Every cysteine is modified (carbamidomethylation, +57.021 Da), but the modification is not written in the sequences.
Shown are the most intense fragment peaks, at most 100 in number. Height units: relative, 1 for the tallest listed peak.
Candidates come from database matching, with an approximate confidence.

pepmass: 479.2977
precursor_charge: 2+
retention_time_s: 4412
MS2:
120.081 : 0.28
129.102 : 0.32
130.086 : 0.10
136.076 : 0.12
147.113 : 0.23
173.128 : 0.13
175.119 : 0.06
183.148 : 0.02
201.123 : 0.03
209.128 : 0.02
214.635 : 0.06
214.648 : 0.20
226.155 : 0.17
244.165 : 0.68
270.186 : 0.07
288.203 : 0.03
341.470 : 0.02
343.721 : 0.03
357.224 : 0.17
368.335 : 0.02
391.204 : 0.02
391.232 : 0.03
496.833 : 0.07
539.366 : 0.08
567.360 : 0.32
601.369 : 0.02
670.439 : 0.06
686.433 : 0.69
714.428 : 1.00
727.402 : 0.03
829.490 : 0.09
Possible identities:
  SLRPLFPK: confident
Matched intensity: 82%
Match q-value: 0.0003
Source protein: Polyribonucleotide nucleotidyltransferase (NAMH_0858, B9L9F3)
Location: 96-103
Order not fixed by the main ion series: S1-L2, P4-L5
Annotated peaks:
120.08 → imm F
129.10 → y1-H2O
130.09 → y1-NH3
147.11 → y1
173.13 → a2
201.12 → b2
226.16 → y2-H2O
244.17 → y2
357.22 → b3
391.23 → y3
539.37 → a5
567.36 → b5
601.37 → y5
686.43 → a6
714.43 → b6

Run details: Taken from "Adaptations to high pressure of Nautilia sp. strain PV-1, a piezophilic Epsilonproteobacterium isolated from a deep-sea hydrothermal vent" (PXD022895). Taxon: Nautilia sp. PV-1. The peptides result from digestion with trypsin. Instrument used: Q Exactive HF.